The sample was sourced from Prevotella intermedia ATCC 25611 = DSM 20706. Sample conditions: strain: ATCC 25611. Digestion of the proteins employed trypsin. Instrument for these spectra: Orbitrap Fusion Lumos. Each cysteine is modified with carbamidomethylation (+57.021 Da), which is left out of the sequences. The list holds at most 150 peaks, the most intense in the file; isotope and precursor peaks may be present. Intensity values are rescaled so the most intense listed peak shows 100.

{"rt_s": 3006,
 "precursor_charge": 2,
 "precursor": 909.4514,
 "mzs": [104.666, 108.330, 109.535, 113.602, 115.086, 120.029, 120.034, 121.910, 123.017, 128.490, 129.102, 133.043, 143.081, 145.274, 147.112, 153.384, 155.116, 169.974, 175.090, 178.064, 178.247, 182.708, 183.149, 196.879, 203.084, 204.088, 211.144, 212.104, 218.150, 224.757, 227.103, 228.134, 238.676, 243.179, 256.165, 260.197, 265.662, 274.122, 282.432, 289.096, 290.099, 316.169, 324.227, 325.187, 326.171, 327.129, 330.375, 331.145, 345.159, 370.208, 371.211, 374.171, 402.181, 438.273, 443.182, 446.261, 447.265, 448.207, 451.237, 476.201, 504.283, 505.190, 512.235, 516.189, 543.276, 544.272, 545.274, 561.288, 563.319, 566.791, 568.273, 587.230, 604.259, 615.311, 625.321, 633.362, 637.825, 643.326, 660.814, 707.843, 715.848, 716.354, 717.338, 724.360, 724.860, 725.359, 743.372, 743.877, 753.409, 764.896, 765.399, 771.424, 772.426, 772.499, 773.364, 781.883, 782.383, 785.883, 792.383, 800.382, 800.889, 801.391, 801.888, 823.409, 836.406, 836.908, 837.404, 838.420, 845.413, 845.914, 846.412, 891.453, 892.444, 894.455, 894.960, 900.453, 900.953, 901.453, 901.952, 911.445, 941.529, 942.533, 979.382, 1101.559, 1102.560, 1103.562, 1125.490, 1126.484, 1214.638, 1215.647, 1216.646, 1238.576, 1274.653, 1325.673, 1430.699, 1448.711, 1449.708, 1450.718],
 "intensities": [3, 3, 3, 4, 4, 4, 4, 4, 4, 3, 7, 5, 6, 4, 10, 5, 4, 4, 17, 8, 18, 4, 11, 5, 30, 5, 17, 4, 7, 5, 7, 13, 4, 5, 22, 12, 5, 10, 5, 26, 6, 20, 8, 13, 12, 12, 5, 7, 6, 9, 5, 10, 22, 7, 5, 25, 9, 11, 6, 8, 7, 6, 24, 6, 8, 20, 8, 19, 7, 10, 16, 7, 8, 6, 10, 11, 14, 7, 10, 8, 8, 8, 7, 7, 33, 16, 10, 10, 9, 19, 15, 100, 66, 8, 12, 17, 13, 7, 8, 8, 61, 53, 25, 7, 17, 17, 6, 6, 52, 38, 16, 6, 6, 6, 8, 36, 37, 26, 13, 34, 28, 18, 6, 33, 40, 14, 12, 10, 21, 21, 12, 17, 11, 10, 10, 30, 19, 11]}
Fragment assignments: 147.112 -> y1, 260.197 -> y2, 446.261 -> y4, 561.288 -> y5, 771.424 -> y7, 941.529 -> y9, 1101.559 -> y10, 1214.638 -> y11, 203.084 -> b2, 316.169 -> b3, 476.201 -> b4, 604.259 -> b5, 717.338 -> b6, 129.102 -> y1-H2O, 543.276 -> y5-H2O, 753.409 -> y7-H2O, 1325.673 -> y12-NH3, 587.230 -> b5-NH3, 175.090 -> a2, 448.207 -> a4, 900.453 -> parent-H2O^2+, 324.227 -> internal LPL, 326.171 -> internal PLD, 331.145 -> internal LCG, 345.159 -> internal ALC, 402.181 -> internal LCQ, 512.235 -> internal PLDGE, 625.321 -> internal PLDGEL, 133.043 -> C(cam) immonium, 204.088 -> b2 iso1, 447.265 -> y4 iso1, 772.426 -> y7 iso1, 900.953 -> parent-H2O^2+ iso1, 901.453 -> parent-H2O^2+ iso2, 901.952 -> parent-H2O^2+ iso3, 942.533 -> y9 iso1, 1102.560 -> y10 iso1, 1103.562 -> y10 iso2, 1215.647 -> y11 iso1, 1216.646 -> y11 iso2
Suggested sequence: MALCQLCGLPLDGELK
Probability: 0.99
PTMs: only the fixed ones
Monoisotopic mass: 1816.8885 Da
Precursor mass error: -0.2 ppm
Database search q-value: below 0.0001
From protein: Alkaline protease (CTI18_12775, A0A2G8I8J5)
Location: 275-290
Taxon: Prevotella intermedia
Order not shown by the fragments: M1-A2, G8-L9, P10-L11, G13-E14